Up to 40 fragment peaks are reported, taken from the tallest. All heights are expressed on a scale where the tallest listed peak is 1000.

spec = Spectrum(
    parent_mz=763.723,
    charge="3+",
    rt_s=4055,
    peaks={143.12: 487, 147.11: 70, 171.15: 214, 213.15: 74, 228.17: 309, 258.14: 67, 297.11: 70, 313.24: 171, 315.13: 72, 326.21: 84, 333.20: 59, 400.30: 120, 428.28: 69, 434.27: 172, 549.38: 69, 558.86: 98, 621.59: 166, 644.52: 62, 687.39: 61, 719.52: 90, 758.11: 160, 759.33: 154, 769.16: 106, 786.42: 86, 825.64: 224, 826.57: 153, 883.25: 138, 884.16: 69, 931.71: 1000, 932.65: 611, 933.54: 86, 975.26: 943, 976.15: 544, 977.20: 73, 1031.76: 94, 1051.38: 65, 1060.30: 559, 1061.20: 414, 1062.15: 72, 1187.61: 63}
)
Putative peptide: GLGLSPDLVVCRCSNP(+15.99)LDTSVK, weak
Neutral mass: 2288.147 Da
Explained peaks:
931.71	y17++
975.26	y18++
1060.30	y20++
143.12	a2
228.17	b3
825.64	y15++
171.15	b2
434.27	y4
313.24	a4
621.59	y17+++
883.25	y16++
400.30	a5
769.16	y14++
1031.76	y19++
719.52	y13++
315.13	y3-H2O
147.11	y1
549.38	y5
428.28	b5
333.20	y3

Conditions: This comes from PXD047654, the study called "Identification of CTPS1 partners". Organism: Homo sapiens. Sample conditions: strain: HEK293T; material: cells; extract: GFP-Trap immunoprecipitate, on-bead tryptic digest. The proteins were cleaved with trypsin. The peptide ions were fragmented by HCD; the mass spectrometer was Orbitrap Fusion. Fragment m/z values are accurate only to about 0.5.